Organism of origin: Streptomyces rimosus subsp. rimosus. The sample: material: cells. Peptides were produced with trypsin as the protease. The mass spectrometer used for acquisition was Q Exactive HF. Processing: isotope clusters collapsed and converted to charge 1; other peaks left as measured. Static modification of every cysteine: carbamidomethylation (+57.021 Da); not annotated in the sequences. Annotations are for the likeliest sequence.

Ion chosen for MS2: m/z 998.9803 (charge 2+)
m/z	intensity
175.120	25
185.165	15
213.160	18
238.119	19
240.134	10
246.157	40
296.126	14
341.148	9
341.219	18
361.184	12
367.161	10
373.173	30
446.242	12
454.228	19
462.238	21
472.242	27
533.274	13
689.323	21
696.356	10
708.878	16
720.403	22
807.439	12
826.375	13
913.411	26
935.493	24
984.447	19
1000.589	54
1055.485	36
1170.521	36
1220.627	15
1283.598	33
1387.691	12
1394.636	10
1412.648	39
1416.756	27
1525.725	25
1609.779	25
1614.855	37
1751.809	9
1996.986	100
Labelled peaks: 246.157 (y2); 1412.648 (y14); 1170.521 (y12); 1055.485 (y11); 1283.598 (y13); 373.173 (b4); 472.242 (b5); 913.411 (y9); 175.120 (y1); 1525.725 (y15); 689.323 (y7); 984.447 (y10); 454.228 (b5-18); 213.160 (int. VI); 185.165 (int. VI-28); 826.375 (y8); 361.184 (y3); 240.134 (b3-18); 1394.636 (y14-18); 696.356 (b7-18); 1751.809 (b18)
What it could be:
1) GSIDVIEIDAASHGGVDDAR [very high, 99%]
Modified residues: none
Formula: C82H133N25O33
Error: -1.9 ppm
Share of listed intensity explained: 51%
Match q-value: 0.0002
Taxon: Streptomyces rimosus
Neutral mass: 1995.946 Da
Order taken from the database: G1-D4, G14-D17